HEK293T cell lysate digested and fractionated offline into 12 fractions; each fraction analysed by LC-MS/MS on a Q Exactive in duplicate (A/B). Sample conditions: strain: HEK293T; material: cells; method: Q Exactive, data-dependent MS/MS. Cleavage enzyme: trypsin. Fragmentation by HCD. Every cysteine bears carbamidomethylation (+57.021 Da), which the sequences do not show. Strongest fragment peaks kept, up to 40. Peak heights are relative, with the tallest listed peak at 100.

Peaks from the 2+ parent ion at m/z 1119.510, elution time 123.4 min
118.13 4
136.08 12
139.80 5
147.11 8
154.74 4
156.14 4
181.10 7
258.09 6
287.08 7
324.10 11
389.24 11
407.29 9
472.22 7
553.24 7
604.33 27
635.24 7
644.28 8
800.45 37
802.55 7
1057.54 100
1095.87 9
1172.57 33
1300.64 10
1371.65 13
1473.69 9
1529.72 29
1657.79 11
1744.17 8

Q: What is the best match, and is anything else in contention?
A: YCSGLGAGTAQDPCPVSQLEK
How sure: 99%
Next best: n/a

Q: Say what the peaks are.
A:
y9: 1057.54
y7: 800.45
y10: 1172.57
y14: 1529.72
y5: 604.33
y12: 1371.65
imm Y: 136.08
y16: 1657.79
b2: 324.10
y3: 389.24
y11: 1300.64
y1: 147.11

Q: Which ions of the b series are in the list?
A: b2.

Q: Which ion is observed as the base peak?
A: The ion at m/z 1057.54 is y9, corresponding to the last 9 residues (PCPVSQLEK), charge 1+.

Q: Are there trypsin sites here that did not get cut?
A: No, none.